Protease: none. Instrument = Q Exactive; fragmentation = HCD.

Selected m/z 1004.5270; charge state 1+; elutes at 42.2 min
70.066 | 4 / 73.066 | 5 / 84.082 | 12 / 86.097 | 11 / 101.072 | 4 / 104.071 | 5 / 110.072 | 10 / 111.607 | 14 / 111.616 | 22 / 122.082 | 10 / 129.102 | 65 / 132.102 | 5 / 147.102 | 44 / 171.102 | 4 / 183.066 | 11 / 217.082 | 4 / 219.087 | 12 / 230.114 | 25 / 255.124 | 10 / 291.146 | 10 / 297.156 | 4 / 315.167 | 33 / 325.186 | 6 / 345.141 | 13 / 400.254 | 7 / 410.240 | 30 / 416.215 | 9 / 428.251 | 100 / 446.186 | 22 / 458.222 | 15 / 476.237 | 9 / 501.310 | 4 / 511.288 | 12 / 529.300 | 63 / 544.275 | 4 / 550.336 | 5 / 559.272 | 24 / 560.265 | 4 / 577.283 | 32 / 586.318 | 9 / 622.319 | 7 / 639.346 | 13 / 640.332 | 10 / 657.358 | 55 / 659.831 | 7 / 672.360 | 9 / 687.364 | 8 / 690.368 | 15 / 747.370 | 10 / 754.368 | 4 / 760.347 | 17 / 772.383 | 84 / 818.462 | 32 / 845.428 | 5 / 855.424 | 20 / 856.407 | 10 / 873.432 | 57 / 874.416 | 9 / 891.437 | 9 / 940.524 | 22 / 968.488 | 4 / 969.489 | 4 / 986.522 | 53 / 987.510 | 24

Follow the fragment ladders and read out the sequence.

The precursor's neutral mass is 1003.520 Da, given m/z 1004.5270 and charge 1+.

y series, C-terminal end first, starting from the mass of water plus a proton (19.018):
y1 132.102: +113.084 = L/I
y 476.237: +344.135 = a stretch of undetermined residues
y 577.283: +101.046 = T
y 690.368: +113.085 = L/I
y 818.462: +128.094 = K
Last y ion to MH+: 186.07 = a gap consistent with W, or A + D, or E + G

b fragments, read from the N-terminus, starting with one proton (1.007):
b 315.167: +314.160 = a gap consistent with K + W
b 428.251: +113.084 = L/I
b 529.300: +101.049 = T
b 657.358: +128.058 = Q
b 772.383: +115.025 = D
b 873.432: +101.049 = T
From the end of the b ladder to the whole peptide (MH+, less water): 113.08 = L/I

Partial sequence: {186.07}KLTQDTL. I and L are not distinguished.

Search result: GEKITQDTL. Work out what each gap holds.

186.07 = GE (calculated 186.064)
Its calculated mass is 1003.519 Da, and the precursor gives 1003.520.

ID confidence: 99%
Peak identities: [(84.08, "Imm-K-NH3"), (86.10, "Imm-L/I"), (101.07, "Imm-Q"), (132.10, "y1"), (217.08, "DT internal"), (230.11, "TQ internal"), (315.17, "b3"), (345.14, "TQD internal"), (400.25, "a4"), (410.24, "b4-H2O"), (428.25, "b4"), (446.19, "TQDT internal"), (458.22, "y4-H2O"), (476.24, "y4"), (511.29, "b5-H2O"), (529.30, "b5"), (559.27, "y5-H2O"), (577.28, "y5"), (639.35, "b6-H2O"), (640.33, "b6-NH3"), (657.36, "b6"), (672.36, "y6-H2O"), (690.37, "y6"), (754.37, "b7-H2O"), (772.38, "b7"), (818.46, "y7"), (855.42, "b8-H2O"), (856.41, "b8-NH3"), (873.43, "b8"), (986.52, "precursor-H2O"), (987.51, "precursor-NH3")]